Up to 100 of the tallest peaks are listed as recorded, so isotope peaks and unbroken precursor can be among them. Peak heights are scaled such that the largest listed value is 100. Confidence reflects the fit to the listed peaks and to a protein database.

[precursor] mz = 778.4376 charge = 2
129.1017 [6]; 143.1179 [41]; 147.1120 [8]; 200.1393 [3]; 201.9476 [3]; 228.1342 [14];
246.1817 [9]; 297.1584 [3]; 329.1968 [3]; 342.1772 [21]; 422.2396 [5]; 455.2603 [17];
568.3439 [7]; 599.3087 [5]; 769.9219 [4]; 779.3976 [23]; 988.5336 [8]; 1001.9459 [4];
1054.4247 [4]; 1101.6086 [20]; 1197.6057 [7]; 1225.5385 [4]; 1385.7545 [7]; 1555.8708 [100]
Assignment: [Carbamidomethyl]-IGNLLEKEDQIVK
Est. probability: 85%
Alternatives: n/a
Calculated mass: 1554.8617 Da | Matched intensity: 84% | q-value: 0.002 | Source protein: Tetratricopeptide repeat-containing protein (SAMN05444388_1117, A0A1M5T6F1) | Location: 474-486 | Organism: Flavobacterium johnsoniae | Precursor neutral mass: 1554.861 Da
Peak labels: 147.1120 y(1), 246.1817 y(2), 988.5336 y(8), 1101.6086 y(9), 1385.7545 y(12), 228.1342 b(2), 342.1772 b(3), 455.2603 b(4), 568.3439 b(5), 1197.6057 b(10), 599.3087 b(10)^2+, 129.1017 y(1)-H2O, 143.1179 a(1), 200.1393 a(2), 769.9219 prec-NH3^2+, 1555.8708 prec

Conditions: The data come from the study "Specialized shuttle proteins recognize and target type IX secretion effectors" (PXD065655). The biological material was derived from Flavobacterium johnsoniae. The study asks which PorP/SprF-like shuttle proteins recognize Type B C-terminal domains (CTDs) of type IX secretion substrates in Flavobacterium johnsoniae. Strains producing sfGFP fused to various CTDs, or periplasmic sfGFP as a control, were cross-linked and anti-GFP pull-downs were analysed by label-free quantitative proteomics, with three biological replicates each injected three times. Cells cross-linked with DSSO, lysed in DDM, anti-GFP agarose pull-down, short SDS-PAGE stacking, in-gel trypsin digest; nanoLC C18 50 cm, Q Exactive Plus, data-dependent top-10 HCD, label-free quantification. Cleavage enzyme: trypsin. Acquisition was done on Q Exactive Plus. Fragments with a clear isotope pattern were recalculated as singly charged ions.